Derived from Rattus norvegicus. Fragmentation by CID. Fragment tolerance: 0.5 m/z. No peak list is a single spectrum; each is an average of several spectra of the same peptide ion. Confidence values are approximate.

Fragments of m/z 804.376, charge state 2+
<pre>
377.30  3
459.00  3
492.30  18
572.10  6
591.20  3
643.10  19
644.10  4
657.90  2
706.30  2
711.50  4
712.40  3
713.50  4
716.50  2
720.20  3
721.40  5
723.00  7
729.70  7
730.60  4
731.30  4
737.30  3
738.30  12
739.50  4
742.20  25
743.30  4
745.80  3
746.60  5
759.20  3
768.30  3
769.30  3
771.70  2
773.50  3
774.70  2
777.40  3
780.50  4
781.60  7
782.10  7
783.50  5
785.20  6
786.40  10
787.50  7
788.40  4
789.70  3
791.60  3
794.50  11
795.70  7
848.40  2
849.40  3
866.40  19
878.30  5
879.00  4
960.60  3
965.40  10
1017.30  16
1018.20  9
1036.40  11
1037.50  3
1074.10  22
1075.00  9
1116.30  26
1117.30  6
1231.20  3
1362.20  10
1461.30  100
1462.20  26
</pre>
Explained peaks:
459.00 → b4
492.30 → y4
572.10 → b5
591.20 → y5
643.10 → b6
644.10 → b6 isotope
720.20 → y6-H2O
738.30 → y6
742.20 → b7
743.30 → b7 isotope
848.40 → y7-H2O
849.40 → y7-NH3
866.40 → y7
965.40 → y8
1017.30 → b9
1018.20 → b9 isotope
1036.40 → y9
1037.50 → y9 isotope
1116.30 → b10
1117.30 → b10 isotope
1461.30 → b13
1462.20 → b13 isotope
Leading candidate: C[Pyro-carbamidomethyl]GEEIAVQFVDMVK
Probability: 0.99
Modifications: cyclised carbamidomethylation on C1
Theoretical neutral mass: 1606.7371 Da
Explained intensity: 61%
Bond coverage: 8 of 13
Species: Rattus norvegicus
Stretches of unproven order: C1-E4, D11-V13